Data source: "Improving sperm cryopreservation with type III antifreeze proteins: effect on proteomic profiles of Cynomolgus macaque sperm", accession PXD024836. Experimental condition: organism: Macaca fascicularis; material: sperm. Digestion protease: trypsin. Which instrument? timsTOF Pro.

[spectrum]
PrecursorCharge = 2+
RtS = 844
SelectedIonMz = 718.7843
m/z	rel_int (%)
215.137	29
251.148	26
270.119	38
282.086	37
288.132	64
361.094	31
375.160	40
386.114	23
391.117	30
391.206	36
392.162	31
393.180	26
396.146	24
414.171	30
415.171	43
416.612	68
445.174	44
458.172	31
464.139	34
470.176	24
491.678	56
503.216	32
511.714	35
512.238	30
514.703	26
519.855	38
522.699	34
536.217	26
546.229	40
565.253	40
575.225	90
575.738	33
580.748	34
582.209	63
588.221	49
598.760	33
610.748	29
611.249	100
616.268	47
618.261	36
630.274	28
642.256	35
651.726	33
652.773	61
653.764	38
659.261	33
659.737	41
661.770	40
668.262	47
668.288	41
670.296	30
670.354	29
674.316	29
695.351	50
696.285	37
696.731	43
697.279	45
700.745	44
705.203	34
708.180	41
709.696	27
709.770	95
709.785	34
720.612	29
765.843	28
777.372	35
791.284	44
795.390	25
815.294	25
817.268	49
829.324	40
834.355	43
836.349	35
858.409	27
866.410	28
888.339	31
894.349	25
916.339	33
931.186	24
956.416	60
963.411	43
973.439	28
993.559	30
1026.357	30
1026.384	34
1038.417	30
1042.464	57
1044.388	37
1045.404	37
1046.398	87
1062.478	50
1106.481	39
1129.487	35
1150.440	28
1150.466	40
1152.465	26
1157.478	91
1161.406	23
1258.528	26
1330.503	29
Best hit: TDC(cam)SDTHVQLTC(cam)
Estimated probability: 0.99
Could also be: none
Modifications: carbamidomethylation on C3 and carbamidomethylation on C12; Elemental formula: C55H89N17O24S2; Monoisotopic mass: 1435.5708 Da; Precursor error: -11.6 ppm; Bonds covered: 9 of 11; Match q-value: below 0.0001; Cleavage: one end was not made by the enzyme
Fragment assignments: 375.160: y3-18 | 393.180: y3 | 464.139: b4 | 503.216: y4-18 | 522.699: b9^2 | 610.748: y10^2 | 659.261: y11-18^2 | 659.737: y11-17^2 | 668.262: y11^2 | 709.785: prec-18^2 | 817.268: b7 | 858.409: y7 | 888.339: a8 | 916.339: b8 | 956.416: y8-17 | 973.439: y8 | 1026.384: b9-18 | 1042.464: y9-18 | 1044.388: b9 | 1129.487: a10 | 1157.478: b10 | 1258.528: b11